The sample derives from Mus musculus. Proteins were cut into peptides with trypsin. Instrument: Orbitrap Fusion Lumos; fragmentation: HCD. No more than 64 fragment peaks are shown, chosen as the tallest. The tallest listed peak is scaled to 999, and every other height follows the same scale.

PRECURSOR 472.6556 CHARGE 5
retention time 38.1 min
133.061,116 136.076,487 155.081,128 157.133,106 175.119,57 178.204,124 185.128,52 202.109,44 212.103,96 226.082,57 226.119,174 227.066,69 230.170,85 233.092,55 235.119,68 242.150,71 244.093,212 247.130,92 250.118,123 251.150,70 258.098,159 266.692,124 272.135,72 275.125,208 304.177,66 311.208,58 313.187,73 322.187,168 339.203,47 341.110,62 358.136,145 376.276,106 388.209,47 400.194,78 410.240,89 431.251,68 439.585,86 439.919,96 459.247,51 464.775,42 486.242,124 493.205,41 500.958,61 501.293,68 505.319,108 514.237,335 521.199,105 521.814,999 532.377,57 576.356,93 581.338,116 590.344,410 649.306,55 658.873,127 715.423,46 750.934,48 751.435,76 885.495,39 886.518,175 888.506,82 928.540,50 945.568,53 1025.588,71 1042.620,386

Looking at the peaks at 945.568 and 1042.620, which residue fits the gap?
The residue mass of proline (P) is 97.053, which matches the gap of 97.052.

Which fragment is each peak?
{"175.119": "y1 +R", "532.377": "y2 +K[TMT6plex]", "266.692": "y2(2+)", "945.568": "y6", "1042.620": "y7 +P", "521.814": "y7(2+)", "590.344": "y8(2+) +H", "658.873": "y9(2+) +H", "439.585": "y9(3+)", "750.934": "y11(2+) +AI", "500.958": "y11(3+)", "581.338": "y14(3+) +GAI", "244.093": "b2 +DQ", "358.136": "b3 +N", "521.199": "b4 +Y", "928.540": "y6-NH3", "464.775": "y6-NH3(2+)", "1025.588": "y7-NH3", "226.082": "b2-H2O", "227.066": "b2-NH3", "341.110": "b3-NH3", "493.205": "a4", "155.081": "PG internal", "157.133": "AI-CO internal", "185.128": "AI internal", "212.103": "PN internal", "226.119": "PGA internal", "235.119": "HP internal", "242.150": "GAI internal", "247.130": "HH-CO internal", "251.150": "IH internal", "275.125": "HH internal", "313.187": "GAIA internal", "322.187": "AIH internal", "339.203": "PGAI internal", "388.209": "IHH internal", "410.240": "PGAIA internal", "459.247": "AIHH internal", "136.076": "Y immonium", "230.170": "cleaved tag", "439.919": "y9(3+) isotope", "501.293": "y11(3+) isotope", "751.435": "y11(2+) isotope"}

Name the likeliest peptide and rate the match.
DQNYPGAIAIHHPNVAEK[TMT6plex]R
Probability correct: 99%

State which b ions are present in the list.
b2, b3 and b4.

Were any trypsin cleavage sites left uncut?
1 (after K18).

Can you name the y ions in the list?
y1, y2, y6, y7, y8, y9, y11 and y14.

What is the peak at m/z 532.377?
The ion observed at m/z 532.377 is y2. It represents the last 2 residues (KR), charge 1+.